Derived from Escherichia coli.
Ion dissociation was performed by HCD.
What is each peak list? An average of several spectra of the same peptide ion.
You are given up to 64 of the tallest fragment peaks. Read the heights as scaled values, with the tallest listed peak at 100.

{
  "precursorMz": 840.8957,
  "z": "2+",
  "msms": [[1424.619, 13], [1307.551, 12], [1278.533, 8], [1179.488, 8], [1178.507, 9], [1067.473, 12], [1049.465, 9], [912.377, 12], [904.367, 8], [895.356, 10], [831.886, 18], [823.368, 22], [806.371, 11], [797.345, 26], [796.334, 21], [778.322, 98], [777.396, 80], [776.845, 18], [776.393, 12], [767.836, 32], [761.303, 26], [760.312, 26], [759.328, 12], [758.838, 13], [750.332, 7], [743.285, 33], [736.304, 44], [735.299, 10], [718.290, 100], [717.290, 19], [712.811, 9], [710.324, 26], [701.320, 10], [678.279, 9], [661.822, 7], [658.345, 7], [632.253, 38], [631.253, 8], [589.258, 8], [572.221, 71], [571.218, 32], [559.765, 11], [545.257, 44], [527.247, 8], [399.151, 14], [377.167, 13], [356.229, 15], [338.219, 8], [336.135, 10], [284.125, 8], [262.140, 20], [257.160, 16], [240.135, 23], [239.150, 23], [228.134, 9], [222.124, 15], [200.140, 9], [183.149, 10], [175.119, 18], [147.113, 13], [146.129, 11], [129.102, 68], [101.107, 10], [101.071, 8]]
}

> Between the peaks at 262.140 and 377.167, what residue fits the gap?
The difference is 115.027, which corresponds to aspartate (D), residue mass 115.027.

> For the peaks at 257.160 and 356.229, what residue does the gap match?
A residue mass of 99.068, that of valine (V), matches the observed gap of 99.069.

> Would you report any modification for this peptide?
Yes, list a potassium ion in place of a proton on D8.

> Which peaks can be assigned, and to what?
y1 +K 147.113, y2 +D 262.140, y3 +D 377.167, y5 +PA 545.257, y6 +L 658.345, y10 1067.473, y13 +VEE 1424.619, y13++ 712.811, y14++ +Q 776.845, b2 +KQ 257.160, b3 +V 356.229, b8 895.356, b13++ 710.324, b14++ +D 767.836, y1-H2O 129.102, y5-H2O 527.247, y10-H2O 1049.465, y11-H2O 1178.507, y11-NH3 1179.488, y12-H2O 1307.551, b2-H2O 239.150, b2-NH3 240.135, b3-H2O 338.219, b10-H2O++ 559.765, b13-H2O++ 701.320, b14-H2O++ 758.838, b14-NH3++ 759.328, a1 101.107, precursor-H2O++ 831.886, internal PAD 284.125, internal PADD 399.151, immonium Q 101.071

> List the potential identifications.
#1 KQVEEAGDKLPADDK + a potassium ion in place of a proton (+37.956 Da) (site open) (confidence 99%)

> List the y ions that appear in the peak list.
y1, y2, y3, y5, y6, y10, y13 and y14.

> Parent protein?
Chaperone protein DnaK (dnaK, P0A6Y8), residues 548 to 562.